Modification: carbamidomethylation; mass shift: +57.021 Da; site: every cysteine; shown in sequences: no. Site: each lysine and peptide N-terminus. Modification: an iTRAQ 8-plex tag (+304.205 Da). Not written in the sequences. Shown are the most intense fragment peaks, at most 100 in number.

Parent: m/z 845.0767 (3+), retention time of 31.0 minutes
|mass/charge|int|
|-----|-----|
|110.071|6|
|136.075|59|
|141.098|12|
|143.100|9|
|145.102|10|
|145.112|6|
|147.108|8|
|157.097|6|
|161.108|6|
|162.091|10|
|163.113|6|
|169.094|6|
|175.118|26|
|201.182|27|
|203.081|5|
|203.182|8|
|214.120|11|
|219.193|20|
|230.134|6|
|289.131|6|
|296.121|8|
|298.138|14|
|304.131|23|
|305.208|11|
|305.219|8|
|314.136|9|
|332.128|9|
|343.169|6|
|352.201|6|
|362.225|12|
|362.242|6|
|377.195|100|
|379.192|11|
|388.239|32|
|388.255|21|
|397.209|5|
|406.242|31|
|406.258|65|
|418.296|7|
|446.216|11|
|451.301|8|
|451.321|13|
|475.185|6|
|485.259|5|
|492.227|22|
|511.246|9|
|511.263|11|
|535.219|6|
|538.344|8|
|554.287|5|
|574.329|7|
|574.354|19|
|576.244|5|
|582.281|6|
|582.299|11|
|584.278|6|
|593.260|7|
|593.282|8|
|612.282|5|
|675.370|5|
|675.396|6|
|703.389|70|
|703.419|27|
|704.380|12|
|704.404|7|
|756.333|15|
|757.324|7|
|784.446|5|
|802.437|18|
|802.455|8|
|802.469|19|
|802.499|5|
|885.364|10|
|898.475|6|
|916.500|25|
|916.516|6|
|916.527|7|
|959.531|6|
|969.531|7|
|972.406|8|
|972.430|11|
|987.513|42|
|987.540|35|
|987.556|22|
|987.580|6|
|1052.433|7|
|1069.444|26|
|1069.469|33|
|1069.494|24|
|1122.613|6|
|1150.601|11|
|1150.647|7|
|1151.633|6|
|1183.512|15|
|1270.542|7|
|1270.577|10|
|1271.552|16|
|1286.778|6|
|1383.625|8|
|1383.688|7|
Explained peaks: 175.118: y1 +R; 377.195: y3 +AM; 492.227: y4 +N[+0.9840]; 593.260: y5 +T; 756.333: y6 +Y; 885.364: y7 +E; 972.406: y8 +S; 1069.469: y9 +P; 1183.512: y10 +N; 1270.542: y11 +S; 1383.625: y12 +L; 406.258: b1 +T; 574.354: b3 +PA; 703.389: b4 +E; 802.455: b5 +V; 916.500: b6 +N; 987.540: b7 +A; 1150.601: b8 +Y; 289.131: y2-NH3; 576.244: y5-NH3; 1052.433: y9-NH3; 784.446: b5-H2O; 969.531: b7-H2O; 675.396: a4; 1122.613: a8; 296.121: PSE-H2O internal; 298.138: PAE internal; 314.136: PSE internal; 397.209: PAEV internal; 511.246: PAEVN internal; 136.075: immonium Y
Sequence: TPAEVNAYLSNPSEYTN[+0.9840]AMR, probability 99%
Chemical formula: C102[13C]7H169N28[15N]O38S
Monoisotopic mass: 2532.2109 Da
Intensity explained: 45%
From protein: E1 ubiquitin-activating enzyme (Ahy_A07g032472, A0A445C6Y4)
Location: 789-808
Taxon: Arachis hypogaea
Observed mass: 2532.208 Da
Order not shown by the fragments: P2-A3, A18-M19

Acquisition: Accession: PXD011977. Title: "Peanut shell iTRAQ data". The sample comes from Arachis hypogaea. Sample details: run type: fraction series; material: shell; extract: high-pH reversed-phase peptide fraction; itraq channels: mixed treatment conditions. Proteins were cut into peptides with trypsin. The spectra were recorded on TripleTOF 5600.